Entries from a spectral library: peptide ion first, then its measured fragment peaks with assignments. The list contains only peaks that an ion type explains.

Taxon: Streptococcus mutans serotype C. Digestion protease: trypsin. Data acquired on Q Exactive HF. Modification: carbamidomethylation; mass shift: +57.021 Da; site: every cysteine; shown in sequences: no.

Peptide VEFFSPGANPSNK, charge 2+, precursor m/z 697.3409
102.056, 7 (immonium E); 120.081, 53 (immonium F); 129.103, 13 (y1-H2O); 201.123, 47 (a2); 207.113, 2 (int(FS-CO)); 229.118, 90 (b2); 235.108, 8 (int(FS)); 249.122, 8 (int(EF-CO));
261.155, 4 (y2); 267.149, 26 (int(FF-CO)); 277.119, 8 (int(EF)); 295.144, 18 (int(FF)); 313.150, 2 (int(SPGA)); 331.165, 9 (y3-NH3); 340.163, 14 (int(PGAN)); 348.186, 3 (y3);
364.165, 4 (int(FFS-H2O)); 376.186, 28 (b3); 382.176, 8 (int(FFS)); 392.701, 10 (y8 2+); 427.208, 4 (y9-H2O 2+); 428.217, 8 (y4-NH3); 445.241, 53 (y4); 542.253, 3 (y5-NH3);
559.285, 14 (y5); 630.317, 8 (y6); 687.341, 13 (y7); 766.388, 4 (y8-H2O); 767.372, 13 (y8-NH3); 784.395, 100 (y8); 854.406, 3 (y9-NH3); 871.426, 49 (y9);
1018.497, 18 (y10); 1165.572, 17 (y11)
Posterior probability: 0.99